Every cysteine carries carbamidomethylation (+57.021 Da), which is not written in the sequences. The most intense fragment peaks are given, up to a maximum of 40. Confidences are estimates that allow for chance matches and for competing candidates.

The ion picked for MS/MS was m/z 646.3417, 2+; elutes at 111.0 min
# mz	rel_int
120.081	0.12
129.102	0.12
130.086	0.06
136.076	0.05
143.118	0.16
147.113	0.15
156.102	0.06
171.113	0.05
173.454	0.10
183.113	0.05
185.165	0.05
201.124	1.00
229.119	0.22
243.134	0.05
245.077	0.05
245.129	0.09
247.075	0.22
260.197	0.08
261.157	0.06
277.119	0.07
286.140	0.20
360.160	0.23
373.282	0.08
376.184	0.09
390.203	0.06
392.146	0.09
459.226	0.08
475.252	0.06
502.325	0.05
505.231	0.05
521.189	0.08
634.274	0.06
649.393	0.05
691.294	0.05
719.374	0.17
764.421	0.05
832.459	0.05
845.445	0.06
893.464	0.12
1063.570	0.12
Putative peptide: DIGIEN[Deamidated]FELIK (confident)
Modified residues: deamidation on N6; Formula: C59H94N12O20; Monoisotopic mass: 1290.6707 Da; Bonds covered: 9 of 10; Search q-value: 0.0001; Protein: Isoleucine--tRNA ligase (ileS, Q8RH47); Protein positions: 282-292; Precursor neutral mass: 1290.669 Da
Identified fragments: [(201.124, "a2"), (229.119, "b2"), (286.140, "b3"), (143.118, "internal-IG-28"), (147.113, "y1"), (1063.570, "y9"), (120.081, "Imm-F"), (893.464, "y7"), (129.102, "y1-18"), (392.146, "internal-EN[Deamidated]F"), (260.197, "y2"), (521.189, "internal-EN[Deamidated]FE"), (373.282, "y3"), (277.119, "internal-FE"), (130.086, "y1-17"), (390.203, "internal-FEL"), (649.393, "y5"), (505.231, "internal-IEN[Deamidated]F"), (502.325, "y4"), (171.113, "internal-IG"), (245.077, "internal-EN[Deamidated]"), (764.421, "y6"), (243.134, "internal-IE")]

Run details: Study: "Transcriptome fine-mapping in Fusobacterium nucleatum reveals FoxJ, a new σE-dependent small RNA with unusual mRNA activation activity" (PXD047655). The sample analysed here came from Fusobacterium nucleatum subsp. nucleatum ATCC 23726. Sample conditions: strain: ATCC 23726; material: cells; genome: NZ_CP028109.1. Cleaved with trypsin. Acquisition: HCD on Orbitrap Fusion.